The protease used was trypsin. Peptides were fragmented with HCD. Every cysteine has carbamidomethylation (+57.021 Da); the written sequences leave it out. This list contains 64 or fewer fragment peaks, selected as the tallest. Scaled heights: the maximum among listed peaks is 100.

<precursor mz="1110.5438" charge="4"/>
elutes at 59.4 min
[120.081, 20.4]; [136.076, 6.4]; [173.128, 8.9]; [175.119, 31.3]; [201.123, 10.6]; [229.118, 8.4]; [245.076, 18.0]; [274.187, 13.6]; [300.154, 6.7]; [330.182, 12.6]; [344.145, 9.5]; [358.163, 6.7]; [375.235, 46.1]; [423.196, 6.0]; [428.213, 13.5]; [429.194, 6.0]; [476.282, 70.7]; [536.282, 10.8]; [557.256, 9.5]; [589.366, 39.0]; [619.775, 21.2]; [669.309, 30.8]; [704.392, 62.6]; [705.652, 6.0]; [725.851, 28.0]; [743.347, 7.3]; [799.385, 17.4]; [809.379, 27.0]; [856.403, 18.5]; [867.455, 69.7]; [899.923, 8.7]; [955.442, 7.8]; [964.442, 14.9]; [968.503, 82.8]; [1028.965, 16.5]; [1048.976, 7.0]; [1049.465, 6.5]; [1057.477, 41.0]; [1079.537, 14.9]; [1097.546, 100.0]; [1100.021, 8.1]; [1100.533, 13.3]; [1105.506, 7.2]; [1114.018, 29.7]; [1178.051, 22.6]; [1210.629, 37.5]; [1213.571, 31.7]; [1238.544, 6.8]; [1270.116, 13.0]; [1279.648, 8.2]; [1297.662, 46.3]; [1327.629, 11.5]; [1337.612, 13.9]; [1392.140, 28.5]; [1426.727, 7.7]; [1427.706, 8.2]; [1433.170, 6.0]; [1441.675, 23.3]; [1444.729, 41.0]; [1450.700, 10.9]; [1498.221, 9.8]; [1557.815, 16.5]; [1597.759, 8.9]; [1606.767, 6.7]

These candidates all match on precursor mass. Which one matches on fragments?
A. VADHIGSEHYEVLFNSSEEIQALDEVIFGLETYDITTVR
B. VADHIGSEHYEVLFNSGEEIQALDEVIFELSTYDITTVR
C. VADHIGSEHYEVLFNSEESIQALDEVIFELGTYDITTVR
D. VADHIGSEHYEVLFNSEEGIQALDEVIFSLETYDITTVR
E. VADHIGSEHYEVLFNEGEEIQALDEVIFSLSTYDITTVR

Answer: D, VADHIGSEHYEVLFNSEEGIQALDEVIFSLETYDITTVR. Matches (b and y ions) = 23 for A, 33 for B, 23 for C, 37 for D and 20 for E.

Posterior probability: 0.99
Interpreted peaks:
175.119 → y1
274.187 → y2
375.235 → y3
476.282 → y4
589.366 → y5
704.392 → y6
867.455 → y7
968.503 → y8
1097.546 → y9
1210.629 → y10
1297.662 → y11
1444.729 → y12
1557.815 → y13
423.196 → b4
536.282 → b5
809.379 → b8
1238.544 → b11
619.775 → b11(2+)
1337.612 → b12
669.309 → b12(2+)
1450.700 → b13
725.851 → b13(2+)
1597.759 → b14
799.385 → b14(2+)
856.403 → b15(2+)
899.923 → b16(2+)
964.442 → b17(2+)
1028.965 → b18(2+)
1057.477 → b19(2+)
1114.018 → b20(2+)
1178.051 → b21(2+)
1213.571 → b22(2+)
1270.116 → b23(2+)
1327.629 → b24(2+)
1392.140 → b25(2+)
1441.675 → b26(2+)
1498.221 → b27(2+)
1079.537 → y9-H2O
1279.648 → y11-H2O
1426.727 → y12-H2O
1427.706 → y12-NH3
955.442 → b17-H2O(2+)
1105.506 → b20-NH3(2+)
1433.170 → b26-NH3(2+)
1606.767 → b29-NH3(2+)
173.128 → SL-CO internal
201.123 → SL internal
229.118 → EV internal
245.076 → DE internal
300.154 → EGI internal
344.145 → DEV internal
358.163 → LDE internal
428.213 → EGIQ internal
120.081 → F immonium
136.076 → Y immonium